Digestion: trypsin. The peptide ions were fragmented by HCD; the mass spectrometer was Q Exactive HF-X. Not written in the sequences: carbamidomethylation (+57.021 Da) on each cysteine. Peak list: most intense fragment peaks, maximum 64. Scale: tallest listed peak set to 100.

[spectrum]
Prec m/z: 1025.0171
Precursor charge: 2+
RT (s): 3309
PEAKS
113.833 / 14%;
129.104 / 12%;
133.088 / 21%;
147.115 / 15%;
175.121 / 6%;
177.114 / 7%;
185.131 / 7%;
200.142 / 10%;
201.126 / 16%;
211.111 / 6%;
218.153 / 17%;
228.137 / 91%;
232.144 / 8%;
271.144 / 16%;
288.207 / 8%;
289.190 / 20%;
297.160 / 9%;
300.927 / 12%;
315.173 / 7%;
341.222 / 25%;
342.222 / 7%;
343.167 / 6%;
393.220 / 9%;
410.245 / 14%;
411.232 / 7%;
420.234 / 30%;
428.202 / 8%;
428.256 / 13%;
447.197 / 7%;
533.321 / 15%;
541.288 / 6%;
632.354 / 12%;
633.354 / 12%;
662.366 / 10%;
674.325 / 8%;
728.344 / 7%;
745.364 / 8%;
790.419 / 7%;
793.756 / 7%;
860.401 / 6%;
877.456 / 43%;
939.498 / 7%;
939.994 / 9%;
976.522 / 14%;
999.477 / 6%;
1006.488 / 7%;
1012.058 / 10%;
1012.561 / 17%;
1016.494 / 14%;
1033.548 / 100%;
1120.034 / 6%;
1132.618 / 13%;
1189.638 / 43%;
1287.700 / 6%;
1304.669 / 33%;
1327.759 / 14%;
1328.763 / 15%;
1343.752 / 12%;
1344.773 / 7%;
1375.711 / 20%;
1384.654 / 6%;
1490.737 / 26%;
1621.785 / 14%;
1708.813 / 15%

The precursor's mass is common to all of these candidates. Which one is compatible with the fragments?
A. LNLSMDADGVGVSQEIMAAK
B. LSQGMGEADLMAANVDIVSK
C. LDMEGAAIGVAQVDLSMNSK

A
Matching the b and y ions to the spectrum gives 22 for A, 2 for B and 1 for C.

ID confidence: 99%
Matched peaks: 1033.55 y10, 228.14 b2, 877.46 y8, 1189.64 y12, 1304.67 y13, 420.23 y4, 1490.74 y15, 341.22 b3, 289.19 y3, 1375.71 y14, 218.15 y2, 201.13 y2-17, 533.32 y5, 1708.81 y17, 147.12 y1, 1621.79 y16, 410.25 b4-18, 1016.49 parent-17(2+), 976.52 y9, 428.26 b4, 1132.62 y11, 129.10 y1-18, 200.14 a2, 662.37 y6, 297.16 int. NLS-18, 674.33 b6, 745.36 b7, 411.23 b4-17, 315.17 int. NLS, 790.42 y7, 447.20 int. LSMD, 728.34 b7-17, 343.17 int. ADGV, 860.40 b8, 541.29 b5-18, 211.11 b2-17